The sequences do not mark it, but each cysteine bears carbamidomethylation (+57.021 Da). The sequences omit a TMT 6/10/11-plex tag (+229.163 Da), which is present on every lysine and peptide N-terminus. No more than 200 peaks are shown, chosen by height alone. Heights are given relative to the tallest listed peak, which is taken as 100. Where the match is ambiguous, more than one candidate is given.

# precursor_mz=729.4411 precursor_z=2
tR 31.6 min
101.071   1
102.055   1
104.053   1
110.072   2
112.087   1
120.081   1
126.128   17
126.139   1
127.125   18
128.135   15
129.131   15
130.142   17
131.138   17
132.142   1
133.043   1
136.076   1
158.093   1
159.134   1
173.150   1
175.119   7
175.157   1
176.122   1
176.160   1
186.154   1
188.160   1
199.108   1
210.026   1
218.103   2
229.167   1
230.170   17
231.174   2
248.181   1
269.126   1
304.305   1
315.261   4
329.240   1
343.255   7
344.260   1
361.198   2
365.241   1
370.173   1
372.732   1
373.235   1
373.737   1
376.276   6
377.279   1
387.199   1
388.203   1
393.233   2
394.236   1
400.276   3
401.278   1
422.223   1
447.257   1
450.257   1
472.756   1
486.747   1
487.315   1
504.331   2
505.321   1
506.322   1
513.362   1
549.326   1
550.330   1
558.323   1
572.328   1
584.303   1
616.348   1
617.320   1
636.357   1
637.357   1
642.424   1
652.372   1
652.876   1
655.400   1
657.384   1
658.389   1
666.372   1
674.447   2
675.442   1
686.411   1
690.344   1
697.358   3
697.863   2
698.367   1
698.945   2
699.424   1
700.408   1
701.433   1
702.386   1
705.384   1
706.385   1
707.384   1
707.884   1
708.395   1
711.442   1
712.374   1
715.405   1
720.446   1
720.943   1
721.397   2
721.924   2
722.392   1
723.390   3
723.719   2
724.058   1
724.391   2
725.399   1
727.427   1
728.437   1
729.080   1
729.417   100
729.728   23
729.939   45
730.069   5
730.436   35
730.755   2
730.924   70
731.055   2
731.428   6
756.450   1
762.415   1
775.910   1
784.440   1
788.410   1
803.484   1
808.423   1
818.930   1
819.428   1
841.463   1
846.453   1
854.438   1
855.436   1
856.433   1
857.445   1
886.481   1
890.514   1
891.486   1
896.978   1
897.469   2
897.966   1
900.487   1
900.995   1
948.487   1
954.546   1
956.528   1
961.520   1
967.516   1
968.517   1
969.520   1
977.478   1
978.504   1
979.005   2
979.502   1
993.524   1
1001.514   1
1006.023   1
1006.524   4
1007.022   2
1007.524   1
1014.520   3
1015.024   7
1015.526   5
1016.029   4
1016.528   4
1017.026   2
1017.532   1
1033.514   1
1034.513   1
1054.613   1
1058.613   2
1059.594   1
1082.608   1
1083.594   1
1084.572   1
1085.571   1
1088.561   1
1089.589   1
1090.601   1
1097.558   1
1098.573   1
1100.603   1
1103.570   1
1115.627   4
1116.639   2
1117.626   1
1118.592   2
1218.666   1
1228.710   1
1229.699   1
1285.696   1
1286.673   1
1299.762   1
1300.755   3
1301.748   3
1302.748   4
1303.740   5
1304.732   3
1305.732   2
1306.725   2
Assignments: 376.276 = y1, 504.331 = y2, 674.447 = y4, 803.484 = y5, 890.514 = y6, 1058.613 = y8, 1115.627 = y9, 558.323 = y9^2, 343.255 = b1, 400.276 = b2, 655.400 = b5, 784.440 = b6, 841.463 = b7, 954.546 = b8, 1082.608 = b9, 315.261 = a1, 756.450 = a6, 1054.613 = a9, 101.071 = imm Q, 230.170 = cleaved tag, 126.128 = tag reporter, 127.125 = tag reporter, 128.135 = tag reporter, 129.131 = tag reporter, 130.142 = tag reporter, 131.138 = tag reporter, 132.142 = tag reporter M+1, 231.174 = cleaved tag M+1, 344.260 = b1 M+1, 377.279 = y1 M+1, 401.278 = b2 M+1, 1116.639 = y9 M+1
Peptide candidates:
#1 IGPASQ[+0.9840]GLQK [very high]
PTMs: deamidation on Q6
Molecular formula: C59[13C]8H114N14[15N]2O19
Monoisotopic mass: 1456.8655 Da
Precursor error: +1.5 ppm
Matched intensity: 25%
Protein: Carbonic anhydrase 2 (Ca2, P27139)
Location: 149-158
Species: Rattus norvegicus
Measured neutral mass: 1456.868 Da

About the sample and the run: The sample was sourced from Rattus norvegicus. Recorded for this sample: material: adenohypophysis; multiplexed conditions: negative control and GnRH (gonadorelin) treated. The peptides result from digestion with trypsin. Instrument and fragmentation method: Q Exactive HF, HCD.